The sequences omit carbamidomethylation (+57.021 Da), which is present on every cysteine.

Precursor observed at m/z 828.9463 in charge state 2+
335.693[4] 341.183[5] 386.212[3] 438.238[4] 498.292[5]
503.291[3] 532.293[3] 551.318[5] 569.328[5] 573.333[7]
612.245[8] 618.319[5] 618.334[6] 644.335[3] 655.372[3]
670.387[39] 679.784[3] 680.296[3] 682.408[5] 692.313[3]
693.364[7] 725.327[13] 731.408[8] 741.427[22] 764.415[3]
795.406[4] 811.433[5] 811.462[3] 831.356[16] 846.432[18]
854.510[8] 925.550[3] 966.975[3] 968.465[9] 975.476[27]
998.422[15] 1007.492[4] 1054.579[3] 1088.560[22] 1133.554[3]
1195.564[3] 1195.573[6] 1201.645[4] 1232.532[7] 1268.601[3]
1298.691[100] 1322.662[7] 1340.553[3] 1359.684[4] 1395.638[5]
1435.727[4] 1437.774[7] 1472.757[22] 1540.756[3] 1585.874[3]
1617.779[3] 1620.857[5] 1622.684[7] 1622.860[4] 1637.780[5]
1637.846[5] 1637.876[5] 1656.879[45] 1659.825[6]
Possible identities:
  AISSPLLEDIDLSGAR, probability 0.99
Calculated mass: 1655.8730 Da
Error: +3.0 ppm
Explained intensity: 49%
Bonds covered: 10 of 15
Taxon: Escherichia coli
Precursor neutral mass: 1655.878 Da
Peptide ends: one end was not made by the enzyme
Residues the ladder does not order: A1-I2, L12-R16
Fragment assignments:
335.693[4][?] 341.183[5][b4-H2O] 386.212[3][?] 438.238[4][b5-H2O] 498.292[5][?]
503.291[3][y5] 532.293[3][?] 551.318[5][b6-H2O] 569.328[5][b6] 573.333[7][?]
612.245[8][?] 618.319[5][y6] 618.334[6][?] 644.335[3][?] 655.372[3][?]
670.387[39][?] 679.784[3][?] 680.296[3][?] 682.408[5][b7] 692.313[3][?]
693.364[7][y13²⁺] 725.327[13][?] 731.408[8][y7] 741.427[22][?] 764.415[3][?]
795.406[4][?] 811.433[5][?] 811.462[3][b8] 831.356[16][?] 846.432[18][y8]
854.510[8][?] 925.550[3][?] 966.975[3][?] 968.465[9][?] 975.476[27][y9]
998.422[15][?] 1007.492[4][?] 1054.579[3][?] 1088.560[22][y10] 1133.554[3][?]
1195.564[3][?] 1195.573[6][?] 1201.645[4][y11] 1232.532[7][?] 1268.601[3][?]
1298.691[100][y12] 1322.662[7][?] 1340.553[3][?] 1359.684[4][?] 1395.638[5][?]
1435.727[4][?] 1437.774[7][?] 1472.757[22][y14] 1540.756[3][?] 1585.874[3][?]
1617.779[3][?] 1620.857[5][?] 1622.684[7][?] 1622.860[4][?] 1637.780[5][?]
1637.846[5][?] 1637.876[5][?] 1656.879[45][parent] 1659.825[6][?]

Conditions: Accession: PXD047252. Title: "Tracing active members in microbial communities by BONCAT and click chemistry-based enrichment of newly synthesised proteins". The study's record names Saccharomyces cerevisiae and Escherichia coli str. K-12 substr. W3110. Ball-mill lysis, acetone or methanol/chloroform protein extraction, click-chemistry biotin tagging, enrichment on amino acid-blocked streptavidin beads with DTT elution, FASP tryptic digestion; nanoLC timsTOF Pro in PASEF mode. Protein digestion was performed with trypsin. The instrument was Bruker Daltonics timsTOF series.